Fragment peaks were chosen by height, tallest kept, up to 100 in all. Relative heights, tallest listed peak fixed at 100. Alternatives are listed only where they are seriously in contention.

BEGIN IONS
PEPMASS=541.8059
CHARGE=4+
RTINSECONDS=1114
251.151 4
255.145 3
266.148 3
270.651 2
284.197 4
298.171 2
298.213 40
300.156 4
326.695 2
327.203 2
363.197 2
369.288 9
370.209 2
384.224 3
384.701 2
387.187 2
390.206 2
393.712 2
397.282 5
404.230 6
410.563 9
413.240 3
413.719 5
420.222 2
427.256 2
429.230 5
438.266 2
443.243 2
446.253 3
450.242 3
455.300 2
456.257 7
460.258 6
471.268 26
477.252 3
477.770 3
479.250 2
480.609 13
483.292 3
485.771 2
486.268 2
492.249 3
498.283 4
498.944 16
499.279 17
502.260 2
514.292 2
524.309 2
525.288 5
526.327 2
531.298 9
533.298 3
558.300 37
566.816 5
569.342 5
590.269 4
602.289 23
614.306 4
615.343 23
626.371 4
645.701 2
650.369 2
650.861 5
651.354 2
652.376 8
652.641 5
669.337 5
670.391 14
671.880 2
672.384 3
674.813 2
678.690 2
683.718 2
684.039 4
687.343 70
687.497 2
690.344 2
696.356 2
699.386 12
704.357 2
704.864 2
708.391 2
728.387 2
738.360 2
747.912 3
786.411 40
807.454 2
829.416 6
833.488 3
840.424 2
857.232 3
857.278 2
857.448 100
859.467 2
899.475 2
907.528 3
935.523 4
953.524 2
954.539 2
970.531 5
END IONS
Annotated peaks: 460.258: y8^2+, 531.298: y10^2+, 566.816: y11^2+, 615.343: y12^2+, 410.563: y12^3+, 650.861: y13^2+, 699.386: y14^2+, 747.912: y15^2+, 498.944: y15^3+, 456.257: b4, 569.342: b5, 670.391: b6, 384.224: b7^2+, 935.523: b9, 671.880: b14^2+, 558.300: y11-NH3^2+, 652.376: b6-H2O, 326.695: b6-H2O^2+, 266.148: PPA internal, 300.156: IAD internal, 413.240: IADI internal, 499.279: y15^3+ iso1, 672.384: b14^2+ iso1
Peptide call: RIADITPPAPAAAPPPRAPER
Est. probability: 99%
Intensity explained: 28%
Bonds covered: 10 of 20
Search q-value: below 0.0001
Species: Myxococcus xanthus
Order not shown by the fragments: R1-D4, P15-R21

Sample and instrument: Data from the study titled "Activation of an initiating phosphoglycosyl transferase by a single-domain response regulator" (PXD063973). Species of origin: Myxococcus xanthus DK 1622. Recorded for this sample: strain: DK1622 background; material: cells. Proteolysis was carried out with trypsin. Acquired on Orbitrap Exploris 480 with HCD.